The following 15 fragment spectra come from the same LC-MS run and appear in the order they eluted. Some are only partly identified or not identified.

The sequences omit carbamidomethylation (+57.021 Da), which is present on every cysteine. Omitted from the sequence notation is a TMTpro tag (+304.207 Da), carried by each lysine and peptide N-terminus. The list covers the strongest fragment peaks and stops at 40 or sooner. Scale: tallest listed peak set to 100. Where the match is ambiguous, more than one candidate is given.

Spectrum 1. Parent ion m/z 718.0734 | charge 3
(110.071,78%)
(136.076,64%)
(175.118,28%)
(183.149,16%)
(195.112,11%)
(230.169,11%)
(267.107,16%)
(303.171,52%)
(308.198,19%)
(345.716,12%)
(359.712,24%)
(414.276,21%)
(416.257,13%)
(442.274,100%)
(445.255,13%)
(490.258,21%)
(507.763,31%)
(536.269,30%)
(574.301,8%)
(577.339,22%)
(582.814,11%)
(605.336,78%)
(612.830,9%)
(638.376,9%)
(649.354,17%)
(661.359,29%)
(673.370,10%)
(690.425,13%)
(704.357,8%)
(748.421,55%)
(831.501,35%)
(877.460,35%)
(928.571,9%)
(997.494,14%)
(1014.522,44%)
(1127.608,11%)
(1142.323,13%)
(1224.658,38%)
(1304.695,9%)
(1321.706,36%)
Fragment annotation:
* 175.118 = y(1) +R
* 536.269 = y(4) +HSH
* 649.354 = y(5) +I
* 748.421 = y(6) +V
* 877.460 = y(7) +E
* 1014.522 = y(8) +H
* 507.763 = y(8)²⁺
* 1127.608 = y(9) +I
* 1224.658 = y(10) +P
* 612.830 = y(10)²⁺
* 1321.706 = y(11) +P
* 661.359 = y(11)²⁺
* 442.274 = b(1) +H
* 605.336 = b(2) +Y
* 303.171 = b(2)²⁺
* 359.712 = b(3)²⁺ +L
* 831.501 = b(4) +L
* 416.257 = b(4)²⁺
* 928.571 = b(5) +P
* 638.376 = b(8)²⁺ +PIH
* 997.494 = y(8)-NH3
* 1304.695 = y(11)-NH3
* 414.276 = a(1)
* 577.339 = a(2)
* 690.425 = a(3)
* 195.112 = int. PP
* 267.107 = int. HE
* 308.198 = int. LPP
* 445.255 = int. PPIH
* 574.301 = int. PPIHE
* 673.370 = int. PPIHEV
* 110.071 = immonium H
* 136.076 = immonium Y
Possible sequences:
#1 HYLLPPIHEVIHSHR | near certain
Elemental formula: C94[13C]7H155N27[15N]2O23
Protein: Hyaluronan and proteoglycan link protein 2 (HAPLN2, Q9GZV7)

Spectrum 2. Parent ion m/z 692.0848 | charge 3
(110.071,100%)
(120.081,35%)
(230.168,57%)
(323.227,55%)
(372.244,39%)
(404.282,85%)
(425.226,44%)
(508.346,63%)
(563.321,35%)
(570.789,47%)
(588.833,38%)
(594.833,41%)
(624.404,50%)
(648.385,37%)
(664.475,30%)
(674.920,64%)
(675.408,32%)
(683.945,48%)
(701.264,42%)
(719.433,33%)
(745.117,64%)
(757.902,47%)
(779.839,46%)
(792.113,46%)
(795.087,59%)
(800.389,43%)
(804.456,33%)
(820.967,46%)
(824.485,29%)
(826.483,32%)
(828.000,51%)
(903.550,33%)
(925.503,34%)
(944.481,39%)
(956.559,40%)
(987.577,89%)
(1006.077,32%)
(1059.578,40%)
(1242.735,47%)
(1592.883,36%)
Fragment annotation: no ion series assigned
Possible sequences: no peptide assigned

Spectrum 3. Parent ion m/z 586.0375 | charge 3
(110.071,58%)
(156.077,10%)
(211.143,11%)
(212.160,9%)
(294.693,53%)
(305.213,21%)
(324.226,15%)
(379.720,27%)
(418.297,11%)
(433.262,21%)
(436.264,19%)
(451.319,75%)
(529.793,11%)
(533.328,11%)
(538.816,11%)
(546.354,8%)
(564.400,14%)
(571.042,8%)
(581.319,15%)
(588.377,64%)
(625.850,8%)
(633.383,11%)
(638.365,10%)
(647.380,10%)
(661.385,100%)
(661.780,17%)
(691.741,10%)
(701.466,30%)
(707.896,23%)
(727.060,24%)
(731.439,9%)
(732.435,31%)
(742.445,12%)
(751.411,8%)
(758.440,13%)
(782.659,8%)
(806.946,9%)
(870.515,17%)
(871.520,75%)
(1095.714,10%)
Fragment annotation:
* 451.319 = y(1) +K
* 588.377 = y(2) +H
* 294.693 = y(2)²⁺
* 701.466 = y(3) +I
* 1095.714 = y(7)
* 418.297 = b(1) +L
* 533.328 = b(2) +D
* 661.385 = b(4) +GA
* 758.440 = b(5) +P
* 871.520 = b(6) +L
* 211.143 = int. PL
* 324.226 = int. PLI
* 110.071 = immonium H
* 305.213 = whole tag
Possible sequences:
#1 LDGAPLIAIHK | near certain
Elemental formula: C69[13C]14H140N16[15N]4O20
Protein: Haloacid dehalogenase-like hydrolase domain-containing protein 2 (HDHD2, Q9H0R4)

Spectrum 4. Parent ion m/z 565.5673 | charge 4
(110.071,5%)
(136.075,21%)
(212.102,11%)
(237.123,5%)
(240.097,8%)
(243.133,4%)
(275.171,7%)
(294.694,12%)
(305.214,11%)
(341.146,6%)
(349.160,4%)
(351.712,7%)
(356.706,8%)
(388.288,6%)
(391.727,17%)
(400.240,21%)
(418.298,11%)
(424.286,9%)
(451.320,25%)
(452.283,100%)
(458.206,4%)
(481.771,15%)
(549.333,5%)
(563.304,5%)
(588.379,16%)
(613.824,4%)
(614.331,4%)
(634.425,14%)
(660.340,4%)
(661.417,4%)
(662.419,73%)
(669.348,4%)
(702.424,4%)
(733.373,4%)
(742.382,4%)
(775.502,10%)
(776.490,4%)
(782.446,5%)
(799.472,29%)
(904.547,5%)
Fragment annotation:
* 451.320 = y(1) +K
* 588.379 = y(2) +H
* 294.694 = y(2)²⁺
* 702.424 = y(3) +N
* 351.712 = y(3)²⁺
* 799.472 = y(4) +P
* 400.240 = y(4)²⁺
* 481.771 = y(5)²⁺ +Y
* 563.304 = y(6)²⁺ +Y
* 613.824 = y(7)²⁺ +T
* 742.382 = y(9)²⁺ +EQ
* 452.283 = b(1) +F
* 549.333 = b(2) +P
* 662.419 = b(3) +L
* 775.502 = b(4) +I
* 904.547 = b(5) +E
* 782.446 = y(4)-NH3
* 391.727 = y(4)-NH3²⁺
* 669.348 = y(8)-NH3²⁺
* 733.373 = y(9)-H2O²⁺
* 424.286 = a(1)
* 634.425 = a(3)
* 212.102 = int. PN
* 243.133 = int. IE
* 349.160 = int. PNH
* 110.071 = immonium H
* 136.075 = immonium Y
* 305.214 = whole tag
* 614.331 = y(7)²⁺ isotope
Possible sequences:
#1 FPLIEQTYYPNHK at M+1 | near certain
Elemental formula: C95[13C]14H162N20[15N]4O27
Protein: Synapsin-2 (SYN2, Q92777)

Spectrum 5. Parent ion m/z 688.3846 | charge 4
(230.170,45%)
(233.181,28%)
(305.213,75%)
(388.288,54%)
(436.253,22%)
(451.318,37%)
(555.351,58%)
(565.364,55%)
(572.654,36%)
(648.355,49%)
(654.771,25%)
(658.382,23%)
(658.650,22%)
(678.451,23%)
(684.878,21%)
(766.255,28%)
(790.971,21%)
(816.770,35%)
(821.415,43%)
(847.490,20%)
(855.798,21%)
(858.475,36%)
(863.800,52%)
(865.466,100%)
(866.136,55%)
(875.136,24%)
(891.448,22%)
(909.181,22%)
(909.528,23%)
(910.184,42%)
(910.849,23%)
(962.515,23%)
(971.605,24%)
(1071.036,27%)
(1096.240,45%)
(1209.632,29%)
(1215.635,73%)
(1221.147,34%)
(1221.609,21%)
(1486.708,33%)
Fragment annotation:
* 451.318 = y(1) +K
* 565.364 = y(2) +N
* 678.451 = y(3) +L
* 821.415 = y(11)²⁺
* 436.253 = b(1) +M
* 555.351 = b(4)²⁺ +QLK
* 858.475 = b(9)²⁺
* 962.515 = b(11)-H2O²⁺
* 305.213 = whole tag
Possible sequences:
#1 MQLKPMEINPEMLNK and a sodium ion in place of a proton (+21.982 Da), position not fixed by the fragments | toss-up

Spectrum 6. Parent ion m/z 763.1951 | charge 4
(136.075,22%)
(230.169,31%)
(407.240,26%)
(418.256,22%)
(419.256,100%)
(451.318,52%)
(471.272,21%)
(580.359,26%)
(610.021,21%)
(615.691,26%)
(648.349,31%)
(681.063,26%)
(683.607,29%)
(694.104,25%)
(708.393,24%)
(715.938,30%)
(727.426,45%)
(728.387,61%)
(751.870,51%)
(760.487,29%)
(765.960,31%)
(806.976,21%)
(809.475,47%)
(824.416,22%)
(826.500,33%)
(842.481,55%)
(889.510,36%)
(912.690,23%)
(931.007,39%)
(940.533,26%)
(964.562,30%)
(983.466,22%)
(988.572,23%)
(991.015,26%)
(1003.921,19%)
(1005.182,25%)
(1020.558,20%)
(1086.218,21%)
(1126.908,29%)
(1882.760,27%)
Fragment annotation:
* 451.318 = y(1) +K
* 580.359 = y(2) +E
* 727.426 = y(3) +F
* 826.500 = y(4) +V
* 419.256 = b(1) +N
* 728.387 = b(4) +PPD
* 940.533 = b(6) +IV
* 765.960 = b(9)²⁺ +GKT
* 809.475 = b(10)²⁺ +S
* 964.562 = b(13)-H2O²⁺
* 136.075 = immonium Y
Possible sequences:
#1 NPPDIVGKTSQVTLYVFEK at M+2 | near certain
Elemental formula: C122[13C]21H230N26[15N]6O39
Protein: Myelin protein P0 (MPZ, P25189)

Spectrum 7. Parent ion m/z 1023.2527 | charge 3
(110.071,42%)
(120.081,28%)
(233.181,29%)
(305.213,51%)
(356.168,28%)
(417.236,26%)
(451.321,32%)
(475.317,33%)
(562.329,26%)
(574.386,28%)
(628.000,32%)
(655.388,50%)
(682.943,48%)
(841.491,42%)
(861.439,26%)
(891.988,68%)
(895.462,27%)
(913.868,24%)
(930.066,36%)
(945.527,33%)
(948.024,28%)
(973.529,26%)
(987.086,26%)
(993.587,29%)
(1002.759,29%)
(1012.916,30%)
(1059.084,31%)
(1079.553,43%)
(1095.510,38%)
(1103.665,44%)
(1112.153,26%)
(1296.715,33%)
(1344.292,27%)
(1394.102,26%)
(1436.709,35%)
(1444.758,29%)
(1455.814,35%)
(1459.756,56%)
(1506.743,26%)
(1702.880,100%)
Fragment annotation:
* 861.439 = y(8)
* 1079.553 = y(10) +FA
* 1506.743 = y(15)
* 1702.880 = y(17) +PV
* 1296.715 = y(23)²⁺
* 475.317 = b(2) +GL
* 574.386 = b(3) +V
* 682.943 = b(8)²⁺
* 1103.665 = b(17)²⁺
* 1059.084 = y(18)-H2O²⁺
* 120.081 = immonium F
* 305.213 = whole tag
Possible sequences:
#1 GLVGTVTKPVAGALDFASETAQAVR at M+1 | likely

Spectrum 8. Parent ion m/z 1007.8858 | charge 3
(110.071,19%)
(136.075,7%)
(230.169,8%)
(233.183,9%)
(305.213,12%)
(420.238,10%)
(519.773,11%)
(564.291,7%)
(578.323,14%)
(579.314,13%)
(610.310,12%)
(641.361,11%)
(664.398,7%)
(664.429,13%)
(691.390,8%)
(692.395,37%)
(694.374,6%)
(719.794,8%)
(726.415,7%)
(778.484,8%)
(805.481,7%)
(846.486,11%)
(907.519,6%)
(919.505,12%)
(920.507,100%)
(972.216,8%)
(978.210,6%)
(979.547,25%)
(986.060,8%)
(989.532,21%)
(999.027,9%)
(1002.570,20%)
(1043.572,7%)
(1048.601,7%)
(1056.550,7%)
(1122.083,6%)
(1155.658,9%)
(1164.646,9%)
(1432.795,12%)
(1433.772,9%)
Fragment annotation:
* 664.429 = y(3) +VNK
* 1048.601 = y(6) +QQQ
* 1056.550 = b(7)
* 641.361 = y(8)-NH3²⁺
* 110.071 = immonium H
* 136.075 = immonium Y
* 305.213 = whole tag
Possible sequences:
#1 TESALSYYEFLLHIQQQVNK at M+2 | toss-up

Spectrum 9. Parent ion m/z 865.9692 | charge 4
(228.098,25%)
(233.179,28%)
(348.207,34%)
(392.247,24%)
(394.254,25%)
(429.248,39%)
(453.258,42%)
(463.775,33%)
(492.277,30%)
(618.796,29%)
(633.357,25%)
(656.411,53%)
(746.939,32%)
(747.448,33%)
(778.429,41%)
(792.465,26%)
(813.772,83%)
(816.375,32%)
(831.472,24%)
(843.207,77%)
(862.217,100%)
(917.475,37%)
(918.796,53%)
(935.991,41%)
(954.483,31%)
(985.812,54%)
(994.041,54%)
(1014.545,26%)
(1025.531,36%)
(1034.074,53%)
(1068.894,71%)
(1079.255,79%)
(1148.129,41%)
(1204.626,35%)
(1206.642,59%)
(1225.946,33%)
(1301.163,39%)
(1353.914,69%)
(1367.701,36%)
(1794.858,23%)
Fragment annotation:
* 792.465 = y(4)
* 392.247 = b(1) +S
* 778.429 = b(9)²⁺
* 935.991 = b(11)²⁺ +WE
Possible sequences:
#1 SM[Oxidation]GGKEDLIWELLNQAQEHFGK at M+2 | toss-up

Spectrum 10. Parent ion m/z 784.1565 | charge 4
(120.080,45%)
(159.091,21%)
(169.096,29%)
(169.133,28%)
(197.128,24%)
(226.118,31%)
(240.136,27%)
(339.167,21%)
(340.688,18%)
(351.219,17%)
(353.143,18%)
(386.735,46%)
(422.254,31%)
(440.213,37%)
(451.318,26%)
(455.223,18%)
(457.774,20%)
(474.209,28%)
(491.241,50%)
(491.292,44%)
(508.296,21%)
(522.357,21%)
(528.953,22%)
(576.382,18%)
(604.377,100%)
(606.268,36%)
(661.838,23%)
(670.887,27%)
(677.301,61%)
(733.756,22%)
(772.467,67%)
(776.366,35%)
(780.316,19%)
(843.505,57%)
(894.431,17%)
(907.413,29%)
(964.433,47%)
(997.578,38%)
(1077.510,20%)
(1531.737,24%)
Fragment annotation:
* 491.241 = y(4)
* 606.268 = y(5) +D
* 677.301 = y(6) +A
* 776.366 = y(7) +V
* 907.413 = y(8) +M
* 964.433 = y(9) +G
* 1077.510 = y(10) +L
* 1531.737 = y(16)
* 491.292 = b(1) +W
* 604.377 = b(2) +L
* 772.467 = b(4) +PA
* 843.505 = b(5) +A
* 474.209 = y(4)-NH3
* 997.578 = b(7)-H2O
* 576.382 = a(2)
* 169.096 = int. PA
* 169.133 = int. PV-CO
* 197.128 = int. PV
* 240.136 = int. PAA
* 440.213 = int. PVQD
* 455.223 = int. PASGAA
* 120.080 = immonium F
* 159.091 = immonium W
Possible sequences:
#1 WLPAAATFPVQDPASGAALGMVADCGVR at M+1 | very likely
Elemental formula: C133[13C]7H219N35[15N]2O40S2
Protein: Succinate-semialdehyde dehydrogenase, mitochondrial (ALDH5A1, P51649)

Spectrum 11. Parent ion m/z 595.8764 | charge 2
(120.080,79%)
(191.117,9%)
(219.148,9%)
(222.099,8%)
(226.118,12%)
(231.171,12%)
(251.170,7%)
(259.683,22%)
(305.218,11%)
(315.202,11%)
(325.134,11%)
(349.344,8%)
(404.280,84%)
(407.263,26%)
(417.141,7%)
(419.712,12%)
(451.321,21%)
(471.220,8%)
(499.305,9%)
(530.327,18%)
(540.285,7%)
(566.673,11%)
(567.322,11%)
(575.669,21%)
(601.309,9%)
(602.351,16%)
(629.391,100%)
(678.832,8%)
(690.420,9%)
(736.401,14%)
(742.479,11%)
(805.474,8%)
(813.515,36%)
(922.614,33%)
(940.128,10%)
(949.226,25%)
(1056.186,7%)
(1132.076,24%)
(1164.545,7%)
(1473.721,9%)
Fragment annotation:
* 231.171 = y(2) +VI
* 690.420 = y(6)
* 404.280 = b(1) +V
* 629.391 = b(3) +PQ
* 742.479 = b(4) +I
* 813.515 = b(5) +A
* 226.118 = int. PQ
* 120.080 = immonium F
Possible sequences:
#1 VPQIAFVI | near certain
Elemental formula: C52[13C]7H96N10[15N]2O13
Protein: Collagen alpha-3(VI) chain (COL6A3, P12111)

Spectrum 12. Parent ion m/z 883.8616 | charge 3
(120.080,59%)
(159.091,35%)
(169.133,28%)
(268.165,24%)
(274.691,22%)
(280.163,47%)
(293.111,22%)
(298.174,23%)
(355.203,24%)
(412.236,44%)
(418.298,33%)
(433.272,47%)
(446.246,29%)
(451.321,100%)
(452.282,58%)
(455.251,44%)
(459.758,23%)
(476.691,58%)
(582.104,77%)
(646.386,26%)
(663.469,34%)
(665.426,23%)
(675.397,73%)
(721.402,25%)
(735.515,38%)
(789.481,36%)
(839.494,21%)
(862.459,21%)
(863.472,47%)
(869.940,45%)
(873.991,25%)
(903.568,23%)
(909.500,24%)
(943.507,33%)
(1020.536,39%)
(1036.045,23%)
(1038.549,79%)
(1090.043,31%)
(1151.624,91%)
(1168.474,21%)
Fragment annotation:
* 451.321 = y(1) +K
* 663.469 = y(3) +VI
* 433.272 = b(2) +AG
* 675.397 = b(4) +LE
* 909.500 = b(6) +FS
* 1038.549 = b(7) +E
* 1151.624 = b(8) +L
* 1020.536 = b(7)-H2O
* 268.165 = int. PLG
* 280.163 = int. PVT-H2O
* 298.174 = int. PVT
* 452.282 = int. PLGIA
* 120.080 = immonium F
Possible sequences:
#1 AGLEFSELPVTSPLGIAVIK | very likely
Elemental formula: C111[13C]14H207N23[15N]4O34
Protein: DmX-like protein 2 (DMXL2, Q8TDJ6)

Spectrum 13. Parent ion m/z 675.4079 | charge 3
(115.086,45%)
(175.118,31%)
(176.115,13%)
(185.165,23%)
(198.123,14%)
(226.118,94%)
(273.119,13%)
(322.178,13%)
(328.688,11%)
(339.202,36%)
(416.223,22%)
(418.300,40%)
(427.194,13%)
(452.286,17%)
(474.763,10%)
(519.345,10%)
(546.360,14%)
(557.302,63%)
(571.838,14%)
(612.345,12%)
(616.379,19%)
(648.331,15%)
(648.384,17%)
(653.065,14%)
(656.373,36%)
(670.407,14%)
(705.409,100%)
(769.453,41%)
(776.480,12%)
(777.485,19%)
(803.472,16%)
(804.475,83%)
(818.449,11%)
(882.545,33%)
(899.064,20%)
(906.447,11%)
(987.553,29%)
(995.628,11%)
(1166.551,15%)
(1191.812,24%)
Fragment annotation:
* 175.118 = y(1) +R
* 557.302 = y(5)
* 656.373 = y(6) +V
* 328.688 = y(6)²⁺
* 769.453 = y(7) +I
* 882.545 = y(8) +L
* 995.628 = y(9) +L
* 418.300 = b(1) +I
* 519.345 = b(2) +T
* 648.384 = b(3) +E
* 705.409 = b(4) +G
* 804.475 = b(5) +V
* 273.119 = y(2)-NH3
* 427.194 = y(4)-NH3
* 776.480 = a(5)
* 198.123 = int. PQ-CO
* 226.118 = int. PQ
* 339.202 = int. PQL
* 452.286 = int. PQLL
Possible sequences:
#1 ITEGVPQLLIVLT[Dehydrated]ADR | likely
#2 ITEGVPQLLIVLTAD[Dehydrated]R | long shot
The fragments leave the site open.
Protein: Collagen alpha-3(VI) chain (COL6A3, P12111)

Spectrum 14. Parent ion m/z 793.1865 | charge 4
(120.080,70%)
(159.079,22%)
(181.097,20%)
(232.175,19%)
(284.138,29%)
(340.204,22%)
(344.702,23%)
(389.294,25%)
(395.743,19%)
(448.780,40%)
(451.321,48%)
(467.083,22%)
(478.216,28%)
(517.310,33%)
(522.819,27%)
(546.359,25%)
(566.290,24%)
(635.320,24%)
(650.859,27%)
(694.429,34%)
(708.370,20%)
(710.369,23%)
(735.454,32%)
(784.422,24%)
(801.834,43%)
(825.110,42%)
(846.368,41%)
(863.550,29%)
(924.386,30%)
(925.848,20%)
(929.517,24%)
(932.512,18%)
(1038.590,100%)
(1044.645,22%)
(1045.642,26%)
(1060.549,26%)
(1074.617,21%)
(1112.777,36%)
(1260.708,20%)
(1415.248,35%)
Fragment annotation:
* 451.321 = y(1) +K
* 1044.645 = y(6)
* 522.819 = y(6)²⁺
* 1260.708 = y(8) +TD
* 546.359 = b(2) +IQ
* 120.080 = immonium F
* 1045.642 = y(6) isotope
Possible sequences:
#1 IQFPIEM[Oxidation]SMPWILTDHILETK at M+3 | long shot
#2 IQFPIEMSM[Oxidation]PWILTDHILETK at M+3 | long shot
The fragments leave the site open.

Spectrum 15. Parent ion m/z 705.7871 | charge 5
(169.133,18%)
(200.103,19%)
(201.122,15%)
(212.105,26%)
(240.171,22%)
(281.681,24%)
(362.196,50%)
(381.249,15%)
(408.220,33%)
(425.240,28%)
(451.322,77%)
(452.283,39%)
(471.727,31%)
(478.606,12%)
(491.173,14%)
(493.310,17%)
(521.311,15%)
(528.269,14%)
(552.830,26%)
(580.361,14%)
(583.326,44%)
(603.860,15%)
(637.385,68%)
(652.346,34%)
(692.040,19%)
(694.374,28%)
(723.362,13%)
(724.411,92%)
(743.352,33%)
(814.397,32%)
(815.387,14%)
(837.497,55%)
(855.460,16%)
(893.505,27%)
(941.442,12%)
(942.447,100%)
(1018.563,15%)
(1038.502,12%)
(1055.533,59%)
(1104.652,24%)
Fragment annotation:
* 451.322 = y(1) +K
* 580.361 = y(2) +E
* 637.385 = y(3) +G
* 724.411 = y(4) +S
* 837.497 = y(5) +L
* 1104.652 = y(8) +PGI
* 552.830 = y(8)²⁺
* 452.283 = b(1) +F
* 583.326 = b(2) +M
* 743.352 = b(3) +C
* 814.397 = b(4) +A
* 942.447 = b(5) +Q
* 1055.533 = b(6) +L
* 281.681 = y(2)-H2O²⁺
* 652.346 = y(10)-NH3²⁺
* 1038.502 = b(6)-NH3
* 200.103 = int. AQ
* 201.122 = int. SI
* 212.105 = int. PN
* 381.249 = int. PGIL
* 408.220 = int. PNPV
* 425.240 = int. PVLD
* 491.173 = int. MCAQ
Possible sequences:
#1 FMCAQLPNPVLDSISIIDTPGILSGEK at M+1 | very likely
Elemental formula: C145[13C]14H261N33[15N]4O47S2
Protein: EH domain-containing protein 1 (EHD1, Q9H4M9)

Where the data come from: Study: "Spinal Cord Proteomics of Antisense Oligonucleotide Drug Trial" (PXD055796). Sample source (organism): Homo sapiens. Recorded for this sample: run type: fraction series; material: spinal cord tissue; extract: high-pH reversed-phase peptide fraction; fraction: 24. Protease used: trypsin. Run on Orbitrap Astral, fragmented with HCD.